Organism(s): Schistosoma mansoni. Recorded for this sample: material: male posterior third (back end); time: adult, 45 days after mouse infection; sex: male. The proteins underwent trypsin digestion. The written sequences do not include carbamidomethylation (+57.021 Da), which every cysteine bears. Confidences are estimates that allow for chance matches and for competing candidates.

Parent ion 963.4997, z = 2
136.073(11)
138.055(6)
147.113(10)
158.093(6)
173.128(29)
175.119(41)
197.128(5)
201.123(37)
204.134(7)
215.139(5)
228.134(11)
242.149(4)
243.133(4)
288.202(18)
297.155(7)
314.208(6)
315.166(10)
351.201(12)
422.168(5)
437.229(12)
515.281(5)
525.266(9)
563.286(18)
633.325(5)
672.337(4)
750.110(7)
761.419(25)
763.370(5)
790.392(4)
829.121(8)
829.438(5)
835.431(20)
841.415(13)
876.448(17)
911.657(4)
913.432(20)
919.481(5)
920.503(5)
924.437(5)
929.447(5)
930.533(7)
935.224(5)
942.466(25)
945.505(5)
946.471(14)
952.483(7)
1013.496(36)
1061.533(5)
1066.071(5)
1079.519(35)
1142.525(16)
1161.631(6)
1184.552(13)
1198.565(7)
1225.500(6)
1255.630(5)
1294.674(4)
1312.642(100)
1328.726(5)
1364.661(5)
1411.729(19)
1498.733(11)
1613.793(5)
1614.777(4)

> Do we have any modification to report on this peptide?
No, none.

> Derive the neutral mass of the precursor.
The m/z less the proton mass (1.00728), all multiplied by 2, is 1924.985 Da.

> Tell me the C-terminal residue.
K = lysine.

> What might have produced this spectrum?
#1 TVLNSVGIEHDSERLEK (prob. 99%)

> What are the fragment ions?
147.113 = y1+, 761.419 = y6+, 876.448 = y7+, 1013.496 = y8+, 1142.525 = y9+, 1255.630 = y10+, 1312.642 = y11+, 1411.729 = y12+, 1498.733 = y13+, 201.123 = b2+, 314.208 = b3+, 515.281 = b5+, 173.128 = a2+, 215.139 = int IE-CO, 228.134 = int LN, 243.133 = int IE, 297.155 = int LNS-H2O, 315.166 = int LNS

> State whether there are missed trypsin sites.
1 (after R14).

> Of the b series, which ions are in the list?
b2, b3 and b5.

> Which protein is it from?
Large ribosomal subunit protein P2 (G4VFI4), residues 25 to 41.